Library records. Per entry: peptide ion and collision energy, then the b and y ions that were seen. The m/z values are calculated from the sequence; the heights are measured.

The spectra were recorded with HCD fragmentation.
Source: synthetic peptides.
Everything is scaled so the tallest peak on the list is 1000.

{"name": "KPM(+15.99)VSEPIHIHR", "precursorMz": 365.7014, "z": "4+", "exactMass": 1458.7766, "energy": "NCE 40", "moz": [175.119, 562.321, 425.262, 281.664, 312.178, 226.155, 373.190, 675.405, 386.732, 772.458, 472.259, 187.099, 338.206, 258.157, 559.291, 213.135, 156.593], "abundance": [1000, 780, 740, 680, 590, 380, 270, 200, 140, 130, 110, 80, 80, 50, 50, 20, 10], "label": ["y(1)", "y(4)", "y(3)", "y(4)^2+", "y(2)", "b(2)", "b(3)", "y(5)", "y(6)^2+", "y(6)", "b(4)", "b(3)^2+", "y(5)^2+", "y(6)^3+", "b(5)", "y(3)^2+", "y(2)^2+"]}

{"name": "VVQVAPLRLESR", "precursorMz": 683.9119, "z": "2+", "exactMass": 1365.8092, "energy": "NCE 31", "moz": [262.151, 327.203, 1105.673, 175.119, 584.844, 199.144, 426.271, 634.378, 870.516, 435.761, 471.280, 497.308, 504.278, 941.553, 1192.705, 520.814, 1040.621, 863.546, 1168.680], "abundance": [1000, 410, 370, 170, 150, 120, 100, 90, 70, 50, 50, 50, 50, 50, 40, 30, 30, 20, 20], "label": ["y(2)", "b(3)", "b(10)", "y(1)", "y(10)^2+", "b(2)", "b(4)", "y(11)^2+", "y(7)", "y(7)^2+", "y(8)^2+", "b(5)", "y(4)", "y(8)", "b(11)", "y(9)^2+", "y(9)", "b(8)", "y(10)"]}

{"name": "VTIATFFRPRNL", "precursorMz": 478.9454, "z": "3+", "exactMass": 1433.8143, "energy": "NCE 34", "moz": [561.314, 617.856, 668.380, 201.123, 525.796, 499.299, 132.102, 475.272, 517.295, 652.367, 1121.621], "abundance": [1000, 910, 770, 160, 120, 110, 60, 20, 10, 10, 10], "label": ["y(9)^2+", "y(10)^2+", "y(11)^2+", "b(2)", "y(8)^2+", "y(4)", "y(1)", "y(7)^2+", "b(9)^2+", "b(11)^2+", "y(9)"]}

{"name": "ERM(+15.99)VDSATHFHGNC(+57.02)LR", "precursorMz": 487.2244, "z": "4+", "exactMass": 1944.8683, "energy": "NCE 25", "moz": [650.304, 433.872, 571.270, 520.746, 707.818, 606.788, 647.282, 452.216, 619.298, 381.182, 324.145, 433.186, 462.207, 532.255, 310.153, 347.500, 367.661, 448.234, 472.214, 562.277, 734.314, 756.357, 805.351, 443.200, 500.221, 664.296, 903.425, 175.119, 404.861, 757.352, 906.399], "abundance": [1000, 762, 762, 452, 452, 405, 381, 214, 214, 167, 143, 143, 119, 119, 95, 95, 95, 95, 95, 95, 95, 95, 95, 71, 71, 71, 71, 24, 24, 24, 24], "label": ["y(11)^2+", "y(11)^3+", "y(9)^2+", "y(8)^2+", "y(12)^2+", "y(10)^2+", "b(5)", "y(7)^2+", "y(5)", "y(9)^3+", "b(5)^2+", "b(3)", "b(12)^3+", "b(4)", "y(5)^2+", "y(8)^3+", "b(6)^2+", "y(3)", "y(12)^3+", "y(4)", "b(6)", "y(6)", "b(7)", "b(11)^3+", "b(13)^3+", "b(11)^2+", "y(7)", "y(1)", "y(10)^3+", "y(13)^2+", "b(8)"]}

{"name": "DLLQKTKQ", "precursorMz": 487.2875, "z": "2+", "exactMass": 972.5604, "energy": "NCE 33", "moz": [229.118, 147.076, 373.232, 504.314, 745.457, 632.373, 376.219, 275.171, 342.202, 429.774, 699.404, 470.261, 316.690, 827.499, 414.253], "abundance": [1000, 800, 520, 440, 440, 390, 230, 200, 200, 150, 100, 90, 50, 50, 20], "label": ["b(2)", "y(1)", "y(6)^2+", "y(4)", "y(6)", "y(5)", "y(3)", "y(2)", "b(3)", "y(7)^2+", "b(6)", "b(4)", "y(5)^2+", "b(7)", "b(7)^2+"]}

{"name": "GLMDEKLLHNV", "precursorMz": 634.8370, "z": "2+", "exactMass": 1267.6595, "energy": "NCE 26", "moz": [576.298, 549.784, 967.521, 519.276, 369.188, 900.486, 1098.561, 1037.545, 232.129, 852.494, 171.113, 787.402, 595.356, 723.451, 482.272, 417.180, 484.264, 546.223, 606.326, 302.153, 674.318, 426.751, 118.086], "abundance": [1000, 870, 570, 490, 470, 430, 430, 420, 380, 280, 230, 210, 200, 200, 140, 120, 120, 110, 90, 80, 60, 50, 20], "label": ["b(10)^2+", "y(9)^2+", "y(8)", "b(9)^2+", "y(3)", "b(8)", "y(9)", "b(9)", "y(2)", "y(7)", "b(2)", "b(7)", "y(5)", "y(6)", "y(4)", "b(4)", "y(8)^2+", "b(5)", "y(10)^2+", "b(3)", "b(6)", "y(7)^2+", "y(1)"]}

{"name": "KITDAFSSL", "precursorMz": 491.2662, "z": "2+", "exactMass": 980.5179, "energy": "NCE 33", "moz": [219.134, 132.102, 529.298, 676.366, 458.261, 763.398, 850.430, 306.166, 343.234, 242.186, 382.203, 453.234], "abundance": [1000, 940, 590, 280, 170, 160, 120, 90, 80, 60, 20, 10], "label": ["y(2)", "y(1)", "b(5)", "b(6)", "b(4)", "b(7)", "b(8)", "y(3)", "b(3)", "b(2)", "b(7)^2+", "y(4)"]}

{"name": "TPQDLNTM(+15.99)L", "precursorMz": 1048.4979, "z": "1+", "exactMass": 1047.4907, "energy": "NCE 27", "moz": [555.277, 669.320, 442.193, 770.368, 947.450, 917.403, 380.185, 279.137, 494.228, 850.398, 607.312, 199.108, 722.339, 327.166], "abundance": [1000, 960, 830, 580, 280, 260, 230, 180, 150, 150, 130, 90, 90, 80], "label": ["b(5)", "b(6)", "b(4)", "b(7)", "y(8)", "b(8)", "y(3)", "y(2)", "y(4)", "y(7)", "y(5)", "b(2)", "y(6)", "b(3)"]}

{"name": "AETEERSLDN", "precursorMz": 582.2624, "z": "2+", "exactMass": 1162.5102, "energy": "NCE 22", "moz": [963.438, 482.223, 201.087, 916.437, 1031.464, 248.088, 133.061, 733.348, 862.390, 516.236, 302.135, 604.305, 716.321, 546.744, 803.353, 431.177, 448.204, 361.172, 560.220, 458.722], "abundance": [1000, 670, 630, 530, 510, 420, 350, 270, 250, 190, 150, 130, 110, 70, 70, 60, 60, 40, 40, 30], "label": ["y(8)", "y(8)^2+", "b(2)", "b(8)", "b(9)", "y(2)", "y(1)", "y(6)", "y(7)", "b(9)^2+", "b(3)", "y(5)", "b(6)", "y(9)^2+", "b(7)", "b(4)", "y(4)", "y(3)", "b(5)", "b(8)^2+"]}

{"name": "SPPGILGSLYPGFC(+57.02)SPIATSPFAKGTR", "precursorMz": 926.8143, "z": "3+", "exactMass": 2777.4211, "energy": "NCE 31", "moz": [897.454, 1245.695, 1035.558, 964.521, 776.441, 985.535, 185.092, 452.250, 623.351, 518.283, 565.334, 175.119, 978.985, 863.473, 1107.554, 1332.727, 333.188, 1164.096, 339.166, 1297.675, 822.472, 1793.900, 1139.609, 622.356], "abundance": [1000, 640, 590, 570, 550, 540, 530, 520, 380, 370, 360, 350, 340, 310, 270, 260, 230, 220, 210, 210, 130, 110, 100, 90], "label": ["y(17)^2+", "y(12)", "y(10)", "y(9)", "y(7)", "b(10)", "b(2)", "b(5)", "y(12)^2+", "y(10)^2+", "b(6)", "y(1)", "y(18)^2+", "y(8)", "y(21)^2+", "y(13)", "y(3)", "y(22)^2+", "b(4)", "y(25)^2+", "b(9)", "y(17)", "b(12)", "b(7)"]}